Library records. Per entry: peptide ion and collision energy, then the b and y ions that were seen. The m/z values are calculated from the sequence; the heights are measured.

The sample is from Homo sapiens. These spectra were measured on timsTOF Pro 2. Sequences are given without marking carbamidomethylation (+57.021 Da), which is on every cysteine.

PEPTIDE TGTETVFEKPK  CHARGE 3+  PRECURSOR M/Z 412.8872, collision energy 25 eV
moz:244.1656 height:66 ann:y2;
moz:260.1241 height:54 ann:b3;
moz:324.6894 height:77 ann:y5 2+;
moz:372.2605 height:100 ann:y3;
moz:489.2687 height:60 ann:y8 2+;
moz:490.2144 height:79 ann:b5;
moz:501.3031 height:55 ann:y4;
moz:568.3033 height:25 ann:y10 2+;
moz:589.2828 height:67 ann:b6;
moz:648.3715 height:100 ann:y5;
moz:747.4399 height:74 ann:y6;
moz:848.4876 height:48 ann:y7;
moz:977.5302 height:30 ann:y8

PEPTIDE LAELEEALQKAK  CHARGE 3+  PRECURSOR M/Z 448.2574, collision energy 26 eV
moz:474.3035 height:77 ann:y4;
moz:515.3006 height:84 ann:y9 2+;
moz:556.2977 height:59 ann:b5;
moz:579.8219 height:78 ann:y10 2+;
moz:587.3875 height:43 ann:y5;
moz:615.3405 height:46 ann:y11 2+;
moz:658.4246 height:100 ann:y6;
moz:787.4672 height:45 ann:y7;
moz:916.5098 height:52 ann:y8;
moz:1029.5939 height:61 ann:y9

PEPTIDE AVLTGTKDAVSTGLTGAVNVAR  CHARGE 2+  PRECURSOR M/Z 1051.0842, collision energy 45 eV
moz:246.1561 height:22 ann:y2;
moz:442.2660 height:94 ann:b5;
moz:459.2674 height:21 ann:y4;
moz:558.3358 height:44 ann:y5;
moz:629.3729 height:59 ann:y6;
moz:671.4086 height:44 ann:b7;
moz:786.4356 height:24 ann:b8;
moz:787.4421 height:100 ann:y8;
moz:857.4727 height:21 ann:b9;
moz:956.5411 height:20 ann:b10;
moz:957.5476 height:37 ann:y10;
moz:1058.5953 height:20 ann:y11;
moz:1145.6273 height:46 ann:y12;
moz:1315.7328 height:40 ann:y14;
moz:1430.7598 height:36 ann:y15

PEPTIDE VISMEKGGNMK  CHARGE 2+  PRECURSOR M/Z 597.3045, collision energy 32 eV
moz:392.1962 height:52 ann:y3;
moz:506.2391 height:39 ann:y5;
moz:560.2748 height:35 ann:b5;
moz:634.3341 height:35 ann:y6;
moz:763.3767 height:7 ann:y7;
moz:802.4128 height:19 ann:b8;
moz:894.4172 height:35 ann:y8;
moz:916.4557 height:26 ann:b9;
moz:981.4492 height:100 ann:y9;
moz:1047.4962 height:6 ann:b10;
moz:1094.5333 height:32 ann:y10

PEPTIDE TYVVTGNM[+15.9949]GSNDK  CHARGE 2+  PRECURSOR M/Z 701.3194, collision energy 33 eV
moz:265.1183 height:55 ann:b2;
moz:364.1867 height:81 ann:b3;
moz:376.1827 height:18 ann:y3;
moz:463.2147 height:8 ann:y4;
moz:463.2551 height:28 ann:b4;
moz:520.2361 height:29 ann:y5;
moz:564.3028 height:14 ann:b5;
moz:621.3243 height:15 ann:b6;
moz:667.2715 height:10 ann:y6;
moz:781.3145 height:8 ann:y7;
moz:838.3359 height:87 ann:y8;
moz:882.4026 height:12 ann:b8;
moz:939.3836 height:100 ann:y9;
moz:939.4241 height:5 ann:b9;
moz:1026.4561 height:12 ann:b10;
moz:1038.4520 height:64 ann:y10;
moz:1137.5205 height:18 ann:y11;
moz:1140.4990 height:4 ann:b11

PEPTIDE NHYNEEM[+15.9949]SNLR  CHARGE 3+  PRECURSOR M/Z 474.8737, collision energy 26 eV
moz:252.1091 height:28 ann:b2;
moz:288.2030 height:43 ann:y2;
moz:402.2459 height:32 ann:y3;
moz:415.1725 height:14 ann:b3;
moz:489.2780 height:83 ann:y4;
moz:511.1876 height:36 ann:b8 2+;
moz:529.2154 height:100 ann:b4;
moz:636.3134 height:75 ann:y5;
moz:658.2579 height:47 ann:b5;
moz:765.3560 height:10 ann:y6;
moz:787.3005 height:42 ann:b6;
moz:934.3359 height:21 ann:b7;
moz:1008.4415 height:21 ann:y8;
moz:1135.4109 height:15 ann:b9

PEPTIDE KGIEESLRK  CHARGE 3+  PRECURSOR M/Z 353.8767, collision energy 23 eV
moz:299.2078 height:31 ann:b3;
moz:303.2139 height:27 ann:y2;
moz:381.2112 height:27 ann:y6 2+;
moz:416.2980 height:41 ann:y3;
moz:428.2504 height:44 ann:b4;
moz:457.2587 height:47 ann:b8 2+;
moz:466.2640 height:23 ann:y8 2+;
moz:503.3300 height:68 ann:y4;
moz:557.2930 height:21 ann:b5;
moz:632.3726 height:28 ann:y5;
moz:644.3250 height:27 ann:b6;
moz:761.4152 height:100 ann:y6

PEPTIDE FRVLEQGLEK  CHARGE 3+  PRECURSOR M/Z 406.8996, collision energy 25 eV
moz:276.1554 height:64 ann:y2;
moz:304.1768 height:86 ann:b2;
moz:403.2452 height:92 ann:b3;
moz:446.2609 height:100 ann:y4;
moz:516.3293 height:36 ann:b4;
moz:574.3195 height:72 ann:y5;
moz:645.3719 height:85 ann:b5;
moz:830.4519 height:62 ann:b7

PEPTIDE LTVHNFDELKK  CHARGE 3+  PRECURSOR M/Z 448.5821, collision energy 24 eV
moz:275.2078 height:100 ann:y2;
moz:283.1583 height:10 ann:b5 2+;
moz:388.2918 height:77 ann:y3;
moz:451.2664 height:31 ann:b4;
moz:515.7695 height:63 ann:y8 2+;
moz:517.3344 height:31 ann:y4;
moz:565.3036 height:77 ann:y9 2+;
moz:565.3093 height:58 ann:b5;
moz:615.8275 height:54 ann:y10 2+;
moz:632.3614 height:42 ann:y5;
moz:779.4298 height:11 ann:y6;
moz:827.4046 height:47 ann:b7;
moz:893.4727 height:45 ann:y7;
moz:956.4472 height:31 ann:b8;
moz:1030.5316 height:45 ann:y8

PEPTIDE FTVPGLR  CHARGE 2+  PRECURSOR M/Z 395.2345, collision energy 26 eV
moz:249.1234 height:16 ann:b2;
moz:345.2245 height:19 ann:y3;
moz:442.2773 height:100 ann:y4;
moz:541.3456 height:46 ann:y5;
moz:642.3933 height:45 ann:y6

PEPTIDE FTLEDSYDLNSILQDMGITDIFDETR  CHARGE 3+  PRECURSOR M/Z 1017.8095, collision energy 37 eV
moz:491.2500 height:28 ann:b4;
moz:520.2361 height:72 ann:y4;
moz:606.2770 height:77 ann:b5;
moz:693.3090 height:40 ann:b6;
moz:770.8510 height:40 ann:y13 2+;
moz:883.9351 height:63 ann:y15 2+;
moz:895.4156 height:95 ann:y7;
moz:996.4633 height:45 ann:y8;
moz:1098.5281 height:100 ann:y19 2+;
moz:1109.5474 height:55 ann:y9;
moz:1166.5688 height:64 ann:y10;
moz:1412.6362 height:65 ann:y12

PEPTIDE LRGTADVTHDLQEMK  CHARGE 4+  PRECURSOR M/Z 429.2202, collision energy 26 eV
moz:270.1924 height:88 ann:b2;
moz:278.1533 height:58 ann:y2;
moz:407.1959 height:22 ann:y3;
moz:428.2616 height:60 ann:b4;
moz:450.7158 height:51 ann:y7 2+;
moz:499.2987 height:56 ann:b5;
moz:501.2397 height:100 ann:y8 2+;
moz:608.2874 height:60 ann:y10 2+;
moz:614.3256 height:60 ann:b6;
moz:763.3655 height:53 ann:y6;
moz:814.4418 height:28 ann:b8;
moz:900.4244 height:82 ann:y7